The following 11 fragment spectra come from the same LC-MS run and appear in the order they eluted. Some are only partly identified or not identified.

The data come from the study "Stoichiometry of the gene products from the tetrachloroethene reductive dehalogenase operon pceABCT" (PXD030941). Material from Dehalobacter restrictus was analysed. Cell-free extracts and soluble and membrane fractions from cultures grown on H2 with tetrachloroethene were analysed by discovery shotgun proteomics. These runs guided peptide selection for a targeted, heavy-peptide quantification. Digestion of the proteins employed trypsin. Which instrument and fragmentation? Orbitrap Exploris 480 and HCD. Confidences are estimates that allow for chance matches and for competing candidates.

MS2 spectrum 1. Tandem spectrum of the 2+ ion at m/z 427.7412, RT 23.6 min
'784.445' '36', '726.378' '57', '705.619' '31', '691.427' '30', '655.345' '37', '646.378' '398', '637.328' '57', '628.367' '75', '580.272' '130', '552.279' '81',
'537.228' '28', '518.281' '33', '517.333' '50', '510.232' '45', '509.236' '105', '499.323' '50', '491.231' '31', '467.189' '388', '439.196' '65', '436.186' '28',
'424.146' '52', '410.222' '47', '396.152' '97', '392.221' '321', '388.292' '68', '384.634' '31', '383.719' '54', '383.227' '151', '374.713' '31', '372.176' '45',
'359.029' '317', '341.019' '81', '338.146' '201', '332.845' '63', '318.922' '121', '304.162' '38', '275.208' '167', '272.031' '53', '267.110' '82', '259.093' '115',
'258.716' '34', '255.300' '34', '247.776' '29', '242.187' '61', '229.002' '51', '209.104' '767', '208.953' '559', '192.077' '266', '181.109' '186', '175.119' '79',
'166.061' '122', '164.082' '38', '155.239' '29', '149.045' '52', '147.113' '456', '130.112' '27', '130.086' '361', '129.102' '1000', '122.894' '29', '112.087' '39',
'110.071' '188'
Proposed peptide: AHEEIKK
Estimated confidence: 0.99
Modifications: none
Backbone bonds with an ion: 6 of 6
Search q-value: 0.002
Protein's organism: Dehalobacter restrictus
Cleavage: one end was not made by the enzyme
Residues the ladder does not order: none
Explained peaks: y_1-H2O at 129.102 | b_2 at 209.104 | y_1 at 147.113 | y_5 at 646.378 | b_4 at 467.189 | y_1-NH3 at 130.086 | y_6(2+) at 392.221 | b_3 at 338.146 | immonium H at 110.071 | a_2 at 181.109 | y_2 at 275.208 | b_5 at 580.272 | internal-EE at 259.093 | internal-HEEI at 509.236 | internal-HEE at 396.152 | internal-HE at 267.110 | a_5 at 552.279 | y_5-H2O at 628.367 | y_3 at 388.292 | a_4 at 439.196 | internal-IK at 242.187 | y_4-H2O at 499.323 | y_4 at 517.333 | internal-EEI at 372.176

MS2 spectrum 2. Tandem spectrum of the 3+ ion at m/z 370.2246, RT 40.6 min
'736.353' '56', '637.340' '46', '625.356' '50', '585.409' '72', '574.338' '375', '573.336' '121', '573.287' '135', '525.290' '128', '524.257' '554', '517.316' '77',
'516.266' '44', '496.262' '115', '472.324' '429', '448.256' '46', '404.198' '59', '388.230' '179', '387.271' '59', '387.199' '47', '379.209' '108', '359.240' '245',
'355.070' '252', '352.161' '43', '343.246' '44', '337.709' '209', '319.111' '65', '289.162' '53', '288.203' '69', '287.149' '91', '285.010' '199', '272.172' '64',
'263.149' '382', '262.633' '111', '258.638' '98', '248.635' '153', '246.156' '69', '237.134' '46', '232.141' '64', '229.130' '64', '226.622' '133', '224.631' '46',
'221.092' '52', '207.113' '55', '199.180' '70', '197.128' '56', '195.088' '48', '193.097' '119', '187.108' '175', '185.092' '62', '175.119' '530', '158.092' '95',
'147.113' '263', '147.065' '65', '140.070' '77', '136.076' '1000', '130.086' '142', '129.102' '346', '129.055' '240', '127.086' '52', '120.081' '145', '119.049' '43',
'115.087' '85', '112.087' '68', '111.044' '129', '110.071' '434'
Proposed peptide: TREHILLAR
Estimated confidence: 0.99
Modifications: none
Backbone bonds with an ion: 6 of 8
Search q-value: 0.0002
Protein's organism: Dehalobacter restrictus
Cleavage: one end was not made by the enzyme
Residues the ladder does not order: T1-E3
Explained peaks: b_4 at 524.257 | y_1 at 175.119 | immonium H at 110.071 | y_4 at 472.324 | y_3 at 359.240 | a_4 at 496.262 | b_4(2+) at 262.633 | y_1-NH3 at 158.092 | y_5 at 585.409 | y_2 at 246.156 | immonium R-NH3 at 112.087 | y_2-NH3 at 229.130 | b_3 at 387.199 | b_5 at 637.340

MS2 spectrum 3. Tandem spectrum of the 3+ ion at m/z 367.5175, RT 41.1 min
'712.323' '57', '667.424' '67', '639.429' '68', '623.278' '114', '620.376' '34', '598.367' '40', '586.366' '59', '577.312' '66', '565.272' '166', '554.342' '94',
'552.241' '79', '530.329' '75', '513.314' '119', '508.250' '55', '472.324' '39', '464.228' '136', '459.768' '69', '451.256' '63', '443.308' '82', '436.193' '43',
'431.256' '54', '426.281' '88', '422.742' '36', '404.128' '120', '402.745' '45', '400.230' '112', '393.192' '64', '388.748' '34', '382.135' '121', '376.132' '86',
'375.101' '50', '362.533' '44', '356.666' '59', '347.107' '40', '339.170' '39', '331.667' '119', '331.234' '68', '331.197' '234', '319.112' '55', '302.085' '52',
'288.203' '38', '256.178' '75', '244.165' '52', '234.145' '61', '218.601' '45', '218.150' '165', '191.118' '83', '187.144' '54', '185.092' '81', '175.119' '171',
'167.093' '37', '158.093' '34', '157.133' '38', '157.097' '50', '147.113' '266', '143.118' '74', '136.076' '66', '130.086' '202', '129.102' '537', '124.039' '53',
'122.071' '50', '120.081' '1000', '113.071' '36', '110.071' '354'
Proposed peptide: FAGLHEDPSK
Estimated confidence: 0.55
Other candidates: something else (confidence 0.45)
Explained peaks: immonium F at 120.081 | y_1-H2O at 129.102 | immonium H at 110.071 | y_1 at 147.113 | y_3 at 331.197 | y_1-NH3 at 130.086 | internal-HED at 382.135 | a_2 at 191.118 | y_2 at 234.145 | y_6(2+) at 356.666 | y_6 at 712.323 | y_3-H2O(2+) at 157.097

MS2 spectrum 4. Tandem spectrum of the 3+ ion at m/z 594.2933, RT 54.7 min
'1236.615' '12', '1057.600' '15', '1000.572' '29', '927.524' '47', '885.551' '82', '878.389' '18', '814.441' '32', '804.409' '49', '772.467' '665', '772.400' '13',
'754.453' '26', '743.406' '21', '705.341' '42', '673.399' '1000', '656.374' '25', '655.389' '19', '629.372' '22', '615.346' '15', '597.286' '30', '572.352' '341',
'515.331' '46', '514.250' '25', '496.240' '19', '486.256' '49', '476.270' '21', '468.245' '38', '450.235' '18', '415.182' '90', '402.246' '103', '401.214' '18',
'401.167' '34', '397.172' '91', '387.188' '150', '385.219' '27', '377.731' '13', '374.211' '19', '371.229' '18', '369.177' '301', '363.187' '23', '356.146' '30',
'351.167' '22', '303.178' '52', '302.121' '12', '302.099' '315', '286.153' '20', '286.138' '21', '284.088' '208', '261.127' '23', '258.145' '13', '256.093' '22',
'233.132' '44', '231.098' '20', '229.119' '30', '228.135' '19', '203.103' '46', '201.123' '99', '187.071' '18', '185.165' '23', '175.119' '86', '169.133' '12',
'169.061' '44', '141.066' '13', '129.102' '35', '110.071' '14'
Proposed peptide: TEEGKFN(deam)AVVNDISEK
Estimated confidence: 0.70
Other candidates: something else (confidence 0.30)
Explained peaks: y_7 at 804.409 | a_2 at 203.103 | y_6 at 705.341 | y_1-H2O at 129.102 | y_3 at 363.187 | y_4 at 476.270 | b_2 at 231.098 | b_8 at 878.389 | y_2-H2O at 258.145 | y_11 at 1236.615

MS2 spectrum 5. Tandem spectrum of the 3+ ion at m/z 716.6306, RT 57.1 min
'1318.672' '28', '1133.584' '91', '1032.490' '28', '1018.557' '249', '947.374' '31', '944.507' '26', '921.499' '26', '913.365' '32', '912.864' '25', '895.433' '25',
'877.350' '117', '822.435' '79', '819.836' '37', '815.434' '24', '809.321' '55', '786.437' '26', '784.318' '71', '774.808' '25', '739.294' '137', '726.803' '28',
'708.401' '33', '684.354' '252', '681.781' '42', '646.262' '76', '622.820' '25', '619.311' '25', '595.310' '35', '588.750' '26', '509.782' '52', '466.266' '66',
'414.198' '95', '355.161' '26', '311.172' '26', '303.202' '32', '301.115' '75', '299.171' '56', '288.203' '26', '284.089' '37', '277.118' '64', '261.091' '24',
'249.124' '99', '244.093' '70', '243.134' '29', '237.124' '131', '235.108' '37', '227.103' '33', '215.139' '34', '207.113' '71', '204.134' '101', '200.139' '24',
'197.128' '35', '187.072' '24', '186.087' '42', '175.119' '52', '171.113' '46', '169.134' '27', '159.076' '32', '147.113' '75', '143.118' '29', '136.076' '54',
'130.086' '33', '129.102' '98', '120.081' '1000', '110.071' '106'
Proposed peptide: FEPEHLAAHC(cam)MEDADASFA
Estimated confidence: 0.99
Modifications: carbamidomethylation on C10
Backbone bonds with an ion: 9 of 18
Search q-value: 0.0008
Protein's organism: Dehalobacter restrictus
Cleavage: one end was not made by the enzyme
Residues the ladder does not order: F1-E2, P3-A8, C10-E12, F18-A19
Explained peaks: immonium F at 120.081 | y_2 at 237.124 | b_15(2+) at 877.350 | immonium H at 110.071 | a_2 at 249.124 | b_13(2+) at 784.318 | b_2 at 277.118 | b_14(2+) at 819.836 | b_16(2+) M+1 at 913.365 | b_17-H2O(2+) at 947.374 | b_12(2+) at 726.803 | b_9 at 1032.490 | b_8 at 895.433 | b_16(2+) at 912.864

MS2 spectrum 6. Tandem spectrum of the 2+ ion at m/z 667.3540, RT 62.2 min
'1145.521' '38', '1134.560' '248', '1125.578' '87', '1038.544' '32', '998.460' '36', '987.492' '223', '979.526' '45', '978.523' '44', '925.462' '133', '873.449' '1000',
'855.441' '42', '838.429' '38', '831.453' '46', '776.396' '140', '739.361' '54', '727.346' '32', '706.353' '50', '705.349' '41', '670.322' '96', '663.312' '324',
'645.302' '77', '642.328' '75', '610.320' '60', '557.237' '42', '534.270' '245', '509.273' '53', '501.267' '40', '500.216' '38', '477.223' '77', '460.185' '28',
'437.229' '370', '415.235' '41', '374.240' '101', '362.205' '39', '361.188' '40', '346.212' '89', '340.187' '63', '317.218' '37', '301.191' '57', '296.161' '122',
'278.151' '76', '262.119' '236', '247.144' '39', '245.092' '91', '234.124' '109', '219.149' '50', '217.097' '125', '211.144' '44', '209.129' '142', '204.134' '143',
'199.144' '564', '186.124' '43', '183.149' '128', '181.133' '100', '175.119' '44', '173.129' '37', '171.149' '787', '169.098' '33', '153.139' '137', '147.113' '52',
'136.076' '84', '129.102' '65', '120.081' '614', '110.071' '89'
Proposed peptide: VVFNPIEC(cam)GLGK with an M+1 precursor
Estimated confidence: 0.99
Modifications: carbamidomethylation on C8
Backbone bonds with an ion: 10 of 11
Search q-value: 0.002
Protein's organism: Dehalobacter restrictus
Residues the ladder does not order: none
Explained peaks: y_8 at 873.449 | a_2 at 171.149 | immonium F at 120.081 | b_2 at 199.144 | y_8(2+) at 437.229 | y_6 at 663.312 | y_10 at 1134.560 | y_5 at 534.270 | internal-FN at 262.119 | y_9 at 987.492 | y_2 at 204.134 | y_7 at 776.396 | internal-PI-CO at 183.149 | internal-FN-CO at 234.124 | y_4 at 374.240 | b_2-H2O at 181.133 | internal-PIEC(cam)GL at 670.322 | b_3 at 346.212 | y_6-H2O at 645.302 | y_1-H2O at 129.102 | internal-PIE at 340.187 | y_1 at 147.113 | internal-VF-CO at 219.149 | internal-PI at 211.144 | y_2-H2O at 186.124 | y_8-H2O at 855.441 | internal-PIEC(cam)G at 557.237 | internal-VFN at 361.188 | internal-VF at 247.144 | internal-PIEC(cam) at 500.216 | y_3 at 317.218 | internal-IEC(cam)G at 460.185

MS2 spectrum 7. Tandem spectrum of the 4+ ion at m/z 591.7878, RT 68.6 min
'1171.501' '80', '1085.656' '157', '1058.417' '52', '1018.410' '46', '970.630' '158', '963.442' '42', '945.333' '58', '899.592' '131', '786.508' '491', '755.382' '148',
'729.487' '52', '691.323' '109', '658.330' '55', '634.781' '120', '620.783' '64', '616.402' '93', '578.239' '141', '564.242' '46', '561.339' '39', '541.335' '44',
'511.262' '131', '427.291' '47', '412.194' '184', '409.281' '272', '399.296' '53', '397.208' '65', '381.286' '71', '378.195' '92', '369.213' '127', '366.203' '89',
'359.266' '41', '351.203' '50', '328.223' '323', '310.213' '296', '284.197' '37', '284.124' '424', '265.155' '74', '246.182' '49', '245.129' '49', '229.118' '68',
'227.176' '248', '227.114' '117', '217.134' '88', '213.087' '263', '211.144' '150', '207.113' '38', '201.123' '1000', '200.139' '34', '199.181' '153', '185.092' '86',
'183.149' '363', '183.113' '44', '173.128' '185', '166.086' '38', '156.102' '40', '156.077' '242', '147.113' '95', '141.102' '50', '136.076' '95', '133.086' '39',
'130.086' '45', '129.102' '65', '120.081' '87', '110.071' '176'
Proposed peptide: DIPIYSMC(cam)EHHLLPFVGQAH
Estimated confidence: 0.90
Modifications: carbamidomethylation on C8
Backbone bonds with an ion: 8 of 19
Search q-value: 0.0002
Protein's organism: Dehalobacter restrictus
Cleavage: one end was not made by the enzyme
Residues the ladder does not order: D1-I2, P3-I4, Y5-L13, G17-Q18
Explained peaks: a_2 at 201.123 | y_1 at 156.077 | y_4 at 412.194 | immonium H at 110.071 | y_7 at 755.382 | y_5 at 511.262 | y_2 at 227.114 | immonium Y at 136.076 | y_7(2+) at 378.195 | immonium F at 120.081 | b_2 at 229.118 | y_6 at 658.330 | y_16(2+) at 963.442

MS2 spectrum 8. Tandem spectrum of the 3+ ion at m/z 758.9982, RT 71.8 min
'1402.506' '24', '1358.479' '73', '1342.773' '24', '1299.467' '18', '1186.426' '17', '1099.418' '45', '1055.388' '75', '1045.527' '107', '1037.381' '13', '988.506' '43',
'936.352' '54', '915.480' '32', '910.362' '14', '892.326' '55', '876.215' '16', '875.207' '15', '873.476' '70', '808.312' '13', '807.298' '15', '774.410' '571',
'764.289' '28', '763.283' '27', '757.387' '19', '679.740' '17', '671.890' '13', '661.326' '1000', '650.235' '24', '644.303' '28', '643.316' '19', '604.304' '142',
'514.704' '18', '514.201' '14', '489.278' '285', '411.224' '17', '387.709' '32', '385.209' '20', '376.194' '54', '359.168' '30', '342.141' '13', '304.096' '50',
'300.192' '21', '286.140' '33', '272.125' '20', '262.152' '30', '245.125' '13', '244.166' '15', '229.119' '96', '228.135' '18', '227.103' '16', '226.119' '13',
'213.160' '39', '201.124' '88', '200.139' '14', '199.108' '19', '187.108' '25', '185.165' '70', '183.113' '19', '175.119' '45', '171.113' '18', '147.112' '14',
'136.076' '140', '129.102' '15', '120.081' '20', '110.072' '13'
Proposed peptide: VEVTVPEEYMGDVIGDLNSR, carrying an iron(III) ion in place of three protons (+52.911 Da) at an undetermined site
Estimated confidence: 0.90
Protein's organism: Dehalobacter restrictus
Explained peaks: y_6 at 661.326 | y_7 at 774.410 | y_4 at 489.278 | y_5 at 604.304 | immonium Y at 136.076 | y_10 at 1045.527 | b_2 at 229.119 | a_2 at 201.124 | y_8 at 873.476 | internal-VI-CO at 185.165 | b_8 at 936.352 | y_3 at 376.194 | internal-MGD at 304.096 | b_9 at 1099.418 | y_1 at 175.119 | y_9 at 988.506 | internal-VI at 213.160 | internal-IGD at 286.140 | y_7(2+) at 387.709 | y_2 at 262.152 | y_3-NH3 at 359.168 | y_6-NH3 at 644.303 | b_12 at 1402.506 | a_3 at 300.192 | internal-GDVI at 385.209 | internal-GDV at 272.125 | y_6-H2O at 643.316 | y_7-NH3 at 757.387 | internal-LN at 228.135 | internal-IG at 171.113 | b_4-H2O at 411.224 | internal-LN-CO at 200.139 | y_2-NH3 at 245.125

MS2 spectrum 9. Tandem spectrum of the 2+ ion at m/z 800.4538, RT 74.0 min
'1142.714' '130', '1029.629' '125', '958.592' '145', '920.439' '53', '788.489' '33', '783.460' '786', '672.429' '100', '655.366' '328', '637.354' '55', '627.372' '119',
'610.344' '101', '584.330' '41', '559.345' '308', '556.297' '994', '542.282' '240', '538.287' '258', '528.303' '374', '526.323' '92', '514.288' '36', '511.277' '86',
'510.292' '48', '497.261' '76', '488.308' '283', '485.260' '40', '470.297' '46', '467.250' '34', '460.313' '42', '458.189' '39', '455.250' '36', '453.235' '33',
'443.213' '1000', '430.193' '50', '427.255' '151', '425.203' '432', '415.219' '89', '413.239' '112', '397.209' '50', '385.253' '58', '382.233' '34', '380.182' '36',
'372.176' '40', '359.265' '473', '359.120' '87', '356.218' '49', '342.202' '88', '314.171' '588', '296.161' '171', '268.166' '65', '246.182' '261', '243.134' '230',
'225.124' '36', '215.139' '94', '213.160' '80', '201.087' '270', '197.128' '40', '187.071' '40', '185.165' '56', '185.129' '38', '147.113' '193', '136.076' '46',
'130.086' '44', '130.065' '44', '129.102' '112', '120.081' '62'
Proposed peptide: N(deam)GEGVLAGLTNISLIK
Estimated confidence: 0.80
Other candidates: something else (confidence 0.20)
Explained peaks: y_1 at 147.113 | y_9 at 958.592 | y_11 at 1142.714 | y_10 at 1029.629 | y_1-H2O at 129.102 | b_4 at 359.120 | a_5 at 430.193 | y_1-NH3 at 130.086 | y_4 at 460.313 | b_5 at 458.189 | y_7 at 788.489

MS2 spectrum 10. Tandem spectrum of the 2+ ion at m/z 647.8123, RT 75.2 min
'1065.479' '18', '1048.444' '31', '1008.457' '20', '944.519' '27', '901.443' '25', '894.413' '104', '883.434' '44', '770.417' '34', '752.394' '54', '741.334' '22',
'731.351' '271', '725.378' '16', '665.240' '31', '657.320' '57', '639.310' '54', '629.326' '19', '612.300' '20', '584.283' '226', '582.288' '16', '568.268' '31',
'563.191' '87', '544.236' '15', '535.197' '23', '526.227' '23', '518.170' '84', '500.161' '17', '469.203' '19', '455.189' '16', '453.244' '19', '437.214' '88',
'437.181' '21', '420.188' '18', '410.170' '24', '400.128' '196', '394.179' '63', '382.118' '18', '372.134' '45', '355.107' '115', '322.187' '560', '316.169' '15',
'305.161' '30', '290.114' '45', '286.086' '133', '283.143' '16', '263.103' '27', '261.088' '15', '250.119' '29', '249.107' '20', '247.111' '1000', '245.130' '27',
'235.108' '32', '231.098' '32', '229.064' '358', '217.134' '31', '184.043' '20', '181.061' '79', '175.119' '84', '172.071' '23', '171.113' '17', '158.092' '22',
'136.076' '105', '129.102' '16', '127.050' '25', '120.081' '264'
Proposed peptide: LGEGTGAALMFPM
Estimated confidence: 0.85
Other candidates: something else (confidence 0.15)
Modifications: none
Backbone bonds with an ion: 4 of 12
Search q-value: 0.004
Protein's organism: Dehalobacter restrictus
Cleavage: one end was not made by the enzyme
Residues the ladder does not order: L1-G2, E3-A8, L9-M10, P12-M13
Explained peaks: y_2 at 247.111 | immonium F at 120.081 | y_3 at 394.179 | b_8 at 657.320 | b_9-H2O at 752.394 | b_10-H2O at 883.434 | b_7-H2O at 568.268 | b_10 at 901.443 | a_8 at 629.326 | b_2 at 171.113 | internal-ALM at 316.169

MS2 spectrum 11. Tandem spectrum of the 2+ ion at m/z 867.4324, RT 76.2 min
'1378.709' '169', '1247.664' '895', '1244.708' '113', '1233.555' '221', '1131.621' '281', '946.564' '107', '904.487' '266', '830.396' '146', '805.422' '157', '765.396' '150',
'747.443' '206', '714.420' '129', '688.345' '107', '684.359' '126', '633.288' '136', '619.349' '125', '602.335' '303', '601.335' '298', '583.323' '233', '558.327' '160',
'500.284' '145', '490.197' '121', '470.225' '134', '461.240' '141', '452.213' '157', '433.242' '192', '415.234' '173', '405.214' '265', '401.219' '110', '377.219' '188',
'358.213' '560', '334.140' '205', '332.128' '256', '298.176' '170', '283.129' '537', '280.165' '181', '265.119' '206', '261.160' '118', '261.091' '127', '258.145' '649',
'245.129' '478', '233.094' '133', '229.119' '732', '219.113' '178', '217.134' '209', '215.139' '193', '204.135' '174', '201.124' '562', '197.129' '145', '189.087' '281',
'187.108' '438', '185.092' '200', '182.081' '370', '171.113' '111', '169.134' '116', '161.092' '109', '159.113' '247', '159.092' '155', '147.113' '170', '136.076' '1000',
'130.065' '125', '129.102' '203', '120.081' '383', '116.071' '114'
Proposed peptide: SVAFLTLGDPSIYSTY
Estimated confidence: 0.65
Other candidates: SVAFLTLGDPSLYSTY (confidence 0.15); something else (confidence 0.20)
Explained peaks for the first candidate: immonium Y at 136.076 | b_3 at 258.145 | y_2 at 283.129 | b_2 at 187.108 | immonium F at 120.081 | y_1 at 182.081 | b_6-H2O at 601.335 | b_9 at 904.487 | b_4 at 405.214 | a_2 at 159.113 | y_2-H2O at 265.119 | internal-AFLT at 433.242 | a_4 at 377.219 | internal-PSI-H2O at 280.165 | internal-PSI at 298.176 | y_7 at 830.396 | b_5-H2O at 500.284 | internal-PSIY at 461.240 | b_7-H2O at 714.420 | b_6 at 619.349